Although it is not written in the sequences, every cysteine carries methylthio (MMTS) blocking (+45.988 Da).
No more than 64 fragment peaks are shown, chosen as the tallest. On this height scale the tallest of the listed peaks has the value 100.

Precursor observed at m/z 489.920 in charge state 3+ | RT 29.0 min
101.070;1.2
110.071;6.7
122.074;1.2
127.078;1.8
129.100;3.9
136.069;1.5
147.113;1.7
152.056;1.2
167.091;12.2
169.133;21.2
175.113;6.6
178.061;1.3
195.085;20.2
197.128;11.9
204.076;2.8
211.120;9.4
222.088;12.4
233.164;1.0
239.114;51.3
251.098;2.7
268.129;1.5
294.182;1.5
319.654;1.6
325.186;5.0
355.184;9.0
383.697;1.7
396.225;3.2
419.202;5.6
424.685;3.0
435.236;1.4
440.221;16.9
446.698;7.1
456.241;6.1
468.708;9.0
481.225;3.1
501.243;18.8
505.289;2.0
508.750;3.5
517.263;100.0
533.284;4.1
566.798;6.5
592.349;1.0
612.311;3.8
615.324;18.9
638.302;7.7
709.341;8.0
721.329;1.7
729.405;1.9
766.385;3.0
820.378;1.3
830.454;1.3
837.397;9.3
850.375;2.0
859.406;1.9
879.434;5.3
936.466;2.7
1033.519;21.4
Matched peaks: 501.243 is y4, 638.302 is y5, 319.654 is y5(2+), 709.341 is y6, 837.397 is y7, 419.202 is y7(2+), 936.466 is y8, 1033.519 is y9, 517.263 is y9(2+), 566.798 is y10(2+), 615.324 is y11(2+), 456.241 is y12(3+), 239.114 is b2, 435.236 is b4, 830.454 is b8, 820.378 is y7-17, 508.750 is y9-17(2+), 211.120 is a2, 169.133 is internal PV-28, 197.128 is internal PV, 294.182 is internal PVP, 325.186 is internal PVQ, 396.225 is internal PVQA, 533.284 is internal PVQAH, 592.349 is internal PVPVQA, 101.070 is Imm-Q, 110.071 is Imm-H
Sequence: THPVPVQAHPNDR, probability 0.99
Mods: none; Elemental formula: C63H98N22O19; Calculated monoisotopic mass: 1466.7379 Da; Explained intensity: 70%; Bonds covered: 9 of 12

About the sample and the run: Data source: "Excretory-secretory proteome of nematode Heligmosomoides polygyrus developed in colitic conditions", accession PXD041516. The analysed material came from Heligmosomoides polygyrus bakeri. Conditions of this sample: material: excretory-secretory products; time: L4 stage (6 days post infection). Proteins were subjected to digestion with trypsin. Mass spectrometer used: LTQ Orbitrap Elite.